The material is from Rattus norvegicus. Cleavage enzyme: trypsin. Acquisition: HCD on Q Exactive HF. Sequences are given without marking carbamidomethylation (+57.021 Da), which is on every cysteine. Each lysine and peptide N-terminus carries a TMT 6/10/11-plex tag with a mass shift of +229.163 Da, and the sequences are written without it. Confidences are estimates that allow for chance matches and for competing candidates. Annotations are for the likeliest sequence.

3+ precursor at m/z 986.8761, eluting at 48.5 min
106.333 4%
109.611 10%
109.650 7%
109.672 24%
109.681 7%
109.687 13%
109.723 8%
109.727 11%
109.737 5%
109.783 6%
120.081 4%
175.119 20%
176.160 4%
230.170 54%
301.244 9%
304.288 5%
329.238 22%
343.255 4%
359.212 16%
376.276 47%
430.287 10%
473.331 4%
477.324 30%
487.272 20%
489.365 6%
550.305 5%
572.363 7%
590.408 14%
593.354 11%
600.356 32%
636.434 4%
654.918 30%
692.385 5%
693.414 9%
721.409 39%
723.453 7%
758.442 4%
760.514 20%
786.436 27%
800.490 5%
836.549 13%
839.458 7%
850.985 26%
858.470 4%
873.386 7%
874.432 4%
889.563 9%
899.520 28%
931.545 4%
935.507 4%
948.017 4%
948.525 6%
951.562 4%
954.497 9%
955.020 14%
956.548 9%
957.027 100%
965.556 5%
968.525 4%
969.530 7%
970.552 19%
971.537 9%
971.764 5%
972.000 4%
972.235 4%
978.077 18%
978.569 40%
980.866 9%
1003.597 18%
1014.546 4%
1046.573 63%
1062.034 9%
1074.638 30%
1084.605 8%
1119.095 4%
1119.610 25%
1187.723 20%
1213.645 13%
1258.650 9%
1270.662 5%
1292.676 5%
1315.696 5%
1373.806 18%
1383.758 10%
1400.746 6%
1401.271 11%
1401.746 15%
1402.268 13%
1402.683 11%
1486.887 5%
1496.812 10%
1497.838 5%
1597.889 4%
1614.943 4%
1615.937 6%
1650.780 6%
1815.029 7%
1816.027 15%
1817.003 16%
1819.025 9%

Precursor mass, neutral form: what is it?
2957.606 Da, from (m/z − 1.00728) × 3.

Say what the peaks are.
{"957.027": "y12^2+", "1046.573": "b7", "230.170": "tag ion", "376.276": "y1", "721.409": "b4", "654.918": "y7^2+", "850.985": "y10^2+", "1119.610": "y15^2+", "329.238": "b1", "836.549": "y5", "593.354": "b3", "430.287": "b2", "301.244": "a1", "980.866": "precursor-H2O^3+", "1258.650": "b9", "693.414": "a4", "1062.034": "b14^2+", "723.453": "y4", "489.365": "y2", "1650.780": "b12", "948.525": "y12-NH3^2+", "1315.696": "y18^2+", "1014.546": "y13^2+", "636.434": "y3", "120.081": "Imm-F", "951.562": "y6", "931.545": "b6", "948.017": "y12-H2O^2+"}

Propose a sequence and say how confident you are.
VTYQPLDPDNYDKDLSFIK
Reliability: 99%

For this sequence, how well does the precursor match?
Calculation gives m/z 986.8738, hence an error of +2.4 ppm.

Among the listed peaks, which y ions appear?
y1, y2, y3, y4, y5, y6, y7, y10, y12, y13, y15 and y18.

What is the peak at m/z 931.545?
m/z 931.545 is identified as b6, representing the first 6 residues (VTYQPL), charge 1+.